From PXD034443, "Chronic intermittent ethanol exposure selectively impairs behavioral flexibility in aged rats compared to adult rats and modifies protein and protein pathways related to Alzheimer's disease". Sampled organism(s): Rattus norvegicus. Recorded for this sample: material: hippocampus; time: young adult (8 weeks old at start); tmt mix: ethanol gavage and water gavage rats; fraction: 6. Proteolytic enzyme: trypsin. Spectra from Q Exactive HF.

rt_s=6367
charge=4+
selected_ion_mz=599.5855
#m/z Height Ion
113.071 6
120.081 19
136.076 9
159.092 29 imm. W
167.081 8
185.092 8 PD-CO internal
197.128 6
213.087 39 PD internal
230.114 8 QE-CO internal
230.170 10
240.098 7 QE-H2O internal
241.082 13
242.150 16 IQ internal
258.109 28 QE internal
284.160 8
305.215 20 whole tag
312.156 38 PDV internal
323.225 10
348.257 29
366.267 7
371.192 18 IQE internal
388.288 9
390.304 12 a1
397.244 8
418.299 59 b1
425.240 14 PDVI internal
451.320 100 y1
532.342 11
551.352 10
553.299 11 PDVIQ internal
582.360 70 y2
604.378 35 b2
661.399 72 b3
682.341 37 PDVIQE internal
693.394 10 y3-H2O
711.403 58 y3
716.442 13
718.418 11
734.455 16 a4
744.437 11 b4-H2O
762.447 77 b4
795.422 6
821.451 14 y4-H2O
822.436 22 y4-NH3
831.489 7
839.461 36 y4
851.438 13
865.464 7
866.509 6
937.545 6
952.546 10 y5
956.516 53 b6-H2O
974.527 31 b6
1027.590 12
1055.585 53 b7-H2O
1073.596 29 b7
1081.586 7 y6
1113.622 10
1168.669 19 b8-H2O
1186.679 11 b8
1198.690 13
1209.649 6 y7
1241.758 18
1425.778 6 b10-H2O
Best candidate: (tmtpro)-LWGTPDVIQEIQEMK(tmtpro) - 0.99
Calculated monoisotopic mass: 2394.3114 Da
Error: +0.6 ppm
From protein: Solute carrier family 2, facilitated glucose transporter member 3 (Slc2a3, Q07647)
Protein positions: 229-243
Species: Rattus norvegicus
Observed mass: 2394.313 Da
Order taken from the database: P5-D6